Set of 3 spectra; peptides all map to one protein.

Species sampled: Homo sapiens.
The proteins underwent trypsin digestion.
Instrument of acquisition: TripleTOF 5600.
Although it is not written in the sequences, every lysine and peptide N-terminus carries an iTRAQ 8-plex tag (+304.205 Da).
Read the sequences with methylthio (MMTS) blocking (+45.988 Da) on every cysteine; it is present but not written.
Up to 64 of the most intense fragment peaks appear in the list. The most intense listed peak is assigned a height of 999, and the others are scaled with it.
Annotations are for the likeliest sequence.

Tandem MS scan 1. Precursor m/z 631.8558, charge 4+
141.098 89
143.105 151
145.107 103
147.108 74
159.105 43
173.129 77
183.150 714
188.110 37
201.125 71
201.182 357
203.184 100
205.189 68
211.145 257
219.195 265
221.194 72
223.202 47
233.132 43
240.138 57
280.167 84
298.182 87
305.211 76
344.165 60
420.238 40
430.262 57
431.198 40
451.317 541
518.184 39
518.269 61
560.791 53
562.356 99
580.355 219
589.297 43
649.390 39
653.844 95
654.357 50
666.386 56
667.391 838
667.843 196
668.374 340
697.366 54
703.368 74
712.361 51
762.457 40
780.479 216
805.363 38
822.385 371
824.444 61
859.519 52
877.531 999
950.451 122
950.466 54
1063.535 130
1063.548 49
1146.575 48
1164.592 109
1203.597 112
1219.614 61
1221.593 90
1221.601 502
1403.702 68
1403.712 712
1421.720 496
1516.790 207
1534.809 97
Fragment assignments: 451.317 [y1], 580.355 [y2], 667.391 [y3], 780.479 [y4], 877.531 [y5], 822.385 [b4], 950.451 [b5], 1063.535 [b6], 1164.592 [b7], 1221.601 [b8], 667.843 [b9^2+], 1421.720 [b10], 1534.809 [b11], 824.444 [b12^2+], 562.356 [y2-H2O], 649.390 [y3-H2O], 762.457 [y4-H2O], 859.519 [y5-H2O], 430.262 [y5-H2O^2+], 805.363 [b4-NH3], 1146.575 [b7-H2O], 1203.597 [b8-H2O], 1403.712 [b10-H2O], 1516.790 [b11-H2O], 173.129 [internal-LS-CO], 183.150 [internal-LP-CO], 201.125 [internal-LS], 211.145 [internal-LP], 305.211 [intact tag]
Peptide call: CRPDQLTGLSLLPLSEK (confidence 99%)

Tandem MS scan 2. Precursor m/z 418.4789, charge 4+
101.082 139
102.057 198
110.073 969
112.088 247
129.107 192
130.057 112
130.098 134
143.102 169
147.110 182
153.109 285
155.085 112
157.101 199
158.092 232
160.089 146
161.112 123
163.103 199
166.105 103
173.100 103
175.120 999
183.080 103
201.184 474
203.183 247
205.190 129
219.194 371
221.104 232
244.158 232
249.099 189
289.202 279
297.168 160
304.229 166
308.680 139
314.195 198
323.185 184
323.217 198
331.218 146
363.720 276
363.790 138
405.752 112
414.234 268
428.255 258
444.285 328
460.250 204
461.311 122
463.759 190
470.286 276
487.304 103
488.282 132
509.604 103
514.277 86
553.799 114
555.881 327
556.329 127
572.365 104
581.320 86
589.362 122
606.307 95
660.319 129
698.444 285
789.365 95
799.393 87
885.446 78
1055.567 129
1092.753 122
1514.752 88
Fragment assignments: 175.120 [y1], 331.218 [y2], 487.304 [y4], 244.158 [y4^2+], 308.680 [y5^2+], 461.311 [b1], 589.362 [b2], 363.720 [b3^2+], 463.759 [b5^2+], 1055.567 [b6], 158.092 [y1-NH3], 314.195 [y2-NH3], 470.286 [y4-NH3], 799.393 [y7-NH3], 698.444 [a3], 110.073 [imm(H)], 112.088 [imm(R-NH3)]
Peptide call: RQHEAEEGVRR (confidence 99%)

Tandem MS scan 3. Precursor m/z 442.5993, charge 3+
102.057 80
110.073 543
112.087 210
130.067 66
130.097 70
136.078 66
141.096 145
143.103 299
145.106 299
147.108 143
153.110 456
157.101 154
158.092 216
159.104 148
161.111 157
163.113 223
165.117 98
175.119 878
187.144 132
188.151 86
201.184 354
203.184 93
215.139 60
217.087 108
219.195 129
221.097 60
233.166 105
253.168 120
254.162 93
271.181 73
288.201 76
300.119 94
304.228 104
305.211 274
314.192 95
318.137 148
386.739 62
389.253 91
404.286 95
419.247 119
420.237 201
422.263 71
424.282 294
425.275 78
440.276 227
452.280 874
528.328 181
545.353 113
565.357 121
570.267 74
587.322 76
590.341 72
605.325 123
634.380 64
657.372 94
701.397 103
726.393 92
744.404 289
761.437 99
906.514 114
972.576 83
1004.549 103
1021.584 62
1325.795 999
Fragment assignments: 175.119 [y1], 545.353 [y4], 761.437 [y6], 452.280 [b1], 565.357 [b2], 158.092 [y1-NH3], 314.192 [y2-NH3], 528.328 [y4-NH3], 657.372 [y5-NH3], 744.404 [y6-NH3], 634.380 [b3-H2O], 424.282 [a1], 1325.795 [precursor], 102.057 [imm(E)], 112.087 [imm(R-NH3)]
Peptide call: FISETLRR (confidence 95%)

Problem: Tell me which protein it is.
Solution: Plectin (PLEC, Q15149).